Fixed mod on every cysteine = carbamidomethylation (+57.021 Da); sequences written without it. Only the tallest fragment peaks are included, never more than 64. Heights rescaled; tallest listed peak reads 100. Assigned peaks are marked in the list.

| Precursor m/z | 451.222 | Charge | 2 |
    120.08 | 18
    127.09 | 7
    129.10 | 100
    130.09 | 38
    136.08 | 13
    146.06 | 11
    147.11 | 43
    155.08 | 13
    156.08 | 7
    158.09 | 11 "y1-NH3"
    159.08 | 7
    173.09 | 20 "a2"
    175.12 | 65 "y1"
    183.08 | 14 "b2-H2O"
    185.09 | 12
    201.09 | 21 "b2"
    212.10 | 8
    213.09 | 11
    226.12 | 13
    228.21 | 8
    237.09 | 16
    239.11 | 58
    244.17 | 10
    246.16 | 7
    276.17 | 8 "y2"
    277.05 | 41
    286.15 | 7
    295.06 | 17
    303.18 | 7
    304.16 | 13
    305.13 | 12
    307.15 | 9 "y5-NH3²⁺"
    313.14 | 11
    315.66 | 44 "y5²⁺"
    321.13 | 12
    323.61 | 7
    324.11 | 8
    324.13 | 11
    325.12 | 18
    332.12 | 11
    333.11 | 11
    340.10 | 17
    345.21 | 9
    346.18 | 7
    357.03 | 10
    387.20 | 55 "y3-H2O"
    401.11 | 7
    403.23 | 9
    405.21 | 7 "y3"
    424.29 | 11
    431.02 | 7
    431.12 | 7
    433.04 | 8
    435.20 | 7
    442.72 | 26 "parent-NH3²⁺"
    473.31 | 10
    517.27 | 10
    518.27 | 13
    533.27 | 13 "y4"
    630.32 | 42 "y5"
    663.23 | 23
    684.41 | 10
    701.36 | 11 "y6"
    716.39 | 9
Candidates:
  EAAPQETR | 99%
Calculated mass: 900.4301 Da | Source protein: Serine/threonine-protein phosphatase 4 catalytic subunit (PPP4C, P60510) | Neutral mass: 900.429 Da | Peptide ends: one end was not made by the enzyme

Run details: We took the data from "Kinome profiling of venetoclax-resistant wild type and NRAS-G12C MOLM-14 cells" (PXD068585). In terms of species, the sample is from Homo sapiens. Recorded for this sample: strain: MOLM-14; material: cells; genotype: NRAS G12C; extract: multiplexed kinase inhibitor bead enrichment. The digest was prepared with trypsin. The fragmentation method was HCD, and the measurements were made on Q Exactive HF.